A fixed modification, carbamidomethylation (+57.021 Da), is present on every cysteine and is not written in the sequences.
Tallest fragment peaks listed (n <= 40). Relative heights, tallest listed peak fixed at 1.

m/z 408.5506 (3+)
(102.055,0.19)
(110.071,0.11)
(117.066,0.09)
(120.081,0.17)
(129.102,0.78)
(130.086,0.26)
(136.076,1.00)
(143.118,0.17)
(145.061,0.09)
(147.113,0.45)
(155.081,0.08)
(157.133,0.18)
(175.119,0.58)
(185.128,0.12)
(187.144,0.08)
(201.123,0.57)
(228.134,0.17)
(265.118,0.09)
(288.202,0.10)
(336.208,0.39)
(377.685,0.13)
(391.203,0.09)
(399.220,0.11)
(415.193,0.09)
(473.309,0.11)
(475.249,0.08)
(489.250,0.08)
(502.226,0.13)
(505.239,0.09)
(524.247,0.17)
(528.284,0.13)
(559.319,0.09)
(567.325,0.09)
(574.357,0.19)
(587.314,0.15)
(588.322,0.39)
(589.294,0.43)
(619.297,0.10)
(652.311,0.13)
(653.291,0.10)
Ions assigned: 102.055 = a(1), 136.076 = imm(Y), 175.119 = y(1), 415.193 = b(3), 528.284 = b(4), 567.325 = y(4)
Possible identities:
  EREIETYKR (fairly confident)
Elemental formula: C52H86N16O18
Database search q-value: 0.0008
Source protein: ATP-binding cassette sub-family G member 5 (Abcg5, Q99PE8)
Location: 314-322
Species: Mus musculus
Residues the ladder does not order: E1-E3, T6-K8

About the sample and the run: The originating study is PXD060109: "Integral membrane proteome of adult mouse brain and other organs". Species: Mus musculus. The peptides come from proteins digested with trypsin.